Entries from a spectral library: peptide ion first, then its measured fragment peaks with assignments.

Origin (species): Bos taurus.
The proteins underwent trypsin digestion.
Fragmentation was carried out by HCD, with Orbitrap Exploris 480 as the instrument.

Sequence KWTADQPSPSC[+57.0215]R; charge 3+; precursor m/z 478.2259
  110.071; 0.28
  120.081; 0.49
  127.087; 0.07
  129.066; 0.08
  129.102; 0.94
  130.050; 0.32
  130.086; 0.18
  136.076; 0.12
  143.118; 0.06
  147.076; 0.51
  147.113; 0.41
  157.097; 0.18
  157.133; 0.11
  158.093; 0.06 = b2 2+
  159.091; 0.07 = imm. W
  173.092; 0.06
  173.128; 0.11
  175.119; 0.28 = y1
  185.092; 0.15
  185.128; 0.16
  189.087; 0.09
  190.004; 0.09
  199.071; 0.07
  201.123; 0.14
  210.025; 0.22
  215.139; 0.10
  216.098; 0.08
  218.113; 0.08
  218.150; 0.07
  221.128; 0.07
  228.134; 0.07
  233.165; 0.11
  244.165; 0.12
  260.121; 0.14 = y4 2+
  261.159; 0.11
  267.080; 0.09
  276.170; 0.12
  294.181; 0.48
  354.636; 0.10
  363.641; 0.11
  422.181; 0.13 = y3
  449.192; 0.07
  481.240; 0.06
  487.266; 0.06 = b4
  501.223; 0.06 = y4-H2O
  502.208; 0.09 = y4-NH3
  519.234; 1.00 = y4
  584.283; 0.06 = b5-H2O
  602.294; 0.24 = b5
  606.267; 0.22 = y5
  616.250; 0.06
  619.320; 0.19
  627.348; 0.06
  685.308; 0.09 = y6-H2O
  695.333; 0.09
  703.318; 0.31 = y6
  709.359; 0.06
  710.355; 0.15
  712.343; 0.07 = b6-H2O
  713.327; 0.09 = b6-NH3
  730.353; 0.20 = b6
  757.414; 0.06
  779.370; 0.14
  812.515; 0.06
Reliability: high, 99%

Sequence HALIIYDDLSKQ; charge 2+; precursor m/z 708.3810
  110.071; 0.92 = imm. H
  120.081; 0.28
  129.066; 0.07 = y1-H2O
  129.102; 1.00
  130.050; 0.09 = y1-NH3
  130.086; 0.06
  136.076; 0.20 = imm. Y
  147.076; 0.18 = y1
  147.113; 0.11
  159.092; 0.15
  173.092; 0.06
  175.119; 0.13
  181.108; 0.32 = a2
  187.108; 0.09
  201.123; 0.06 = LS internal
  204.134; 0.10
  209.103; 0.80 = b2
  216.134; 0.31 = SK internal
  227.066; 0.06
  227.175; 0.07 = LI internal
  229.154; 0.06
  243.133; 0.06
  244.093; 0.17
  275.171; 0.20 = y2
  288.203; 0.20
  304.177; 0.25 = b3-H2O
  320.160; 0.14
  322.187; 0.35 = b3
  341.109; 0.11
  358.135; 0.09
  362.203; 0.13 = y3
  390.214; 0.20
  394.124; 0.08 = YDD internal
  407.277; 0.08 = a4
  426.198; 0.11
  435.271; 0.32 = b4
  507.209; 0.11 = IYDD internal
  537.282; 0.15
  548.356; 0.21 = b5
  550.233; 0.12
  590.314; 0.13 = y5
  606.774; 0.07
  646.314; 0.10
  693.849; 0.08
  698.848; 0.07
  727.837; 0.07
  733.379; 0.06
  759.401; 0.13
  826.449; 0.06 = b7
  868.404; 0.10 = y7
  875.463; 0.06
  887.459; 0.08
  927.452; 0.06
  941.473; 0.25 = b8
  944.480; 0.47
  974.479; 0.07
  981.489; 0.11 = y8
  1054.560; 0.09 = b9
  1073.562; 0.15
  1094.573; 0.09 = y9
  1141.591; 0.08 = b10
  1171.604; 0.07
  1207.659; 0.16 = y10
  1278.697; 0.09 = y11
Reliability: high, 99%

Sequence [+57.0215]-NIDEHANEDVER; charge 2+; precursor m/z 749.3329
  110.071; 0.27 = imm. H
  127.050; 0.30
  129.102; 0.07
  144.077; 0.25 = a1
  145.060; 0.04
  147.113; 0.05
  172.071; 0.16 = b1
  173.092; 0.04
  175.119; 0.30 = y1
  198.123; 0.06
  212.139; 0.06
  240.134; 0.11
  245.076; 0.04 = DE internal
  257.160; 0.86 = a2
  267.109; 0.05 = EH internal
  280.096; 0.15
  285.155; 0.19 = b2
  298.175; 0.05
  304.161; 0.05 = y2
  309.105; 0.05
  371.155; 0.07
  382.136; 0.05 = DEH internal
  383.157; 0.05 = b3-NH3
  400.182; 0.15 = b3
  403.229; 0.29 = y3
  476.216; 0.16 = y8-H2O 2+
  485.222; 0.28 = y8 2+
  518.256; 0.13 = y4
  529.225; 0.08 = b4
  540.739; 0.09 = y9-H2O 2+
  549.743; 0.13 = y9 2+
  589.739; 0.04
  590.237; 0.05
  607.256; 0.17 = y10 2+
  612.248; 0.04
  631.290; 0.07
  638.289; 0.06 = a5
  647.299; 0.11 = y5
  663.799; 0.12 = y11 2+
  666.284; 0.11 = b5
  668.791; 0.27
  669.284; 0.12
  703.797; 0.08
  712.308; 0.15
  719.814; 0.07
  720.303; 0.05
  726.820; 0.10
  731.412; 0.05
  737.320; 0.05 = b6
  740.328; 0.06 = p-H2O 2+
  740.821; 0.17 = p-NH3 2+
  744.317; 0.04 = y6-NH3
  761.342; 0.38 = y6
  832.378; 0.74 = y7
  896.435; 0.31
  908.446; 0.05
  969.437; 0.52 = y8
  1080.469; 0.06 = y9-H2O
  1095.431; 0.07 = b9
  1098.480; 0.34 = y9
  1195.501; 0.05 = y10-H2O
  1196.481; 0.08 = y10-NH3
  1213.507; 1.00 = y10
  1336.574; 0.08
Reliability: fairly high, 85%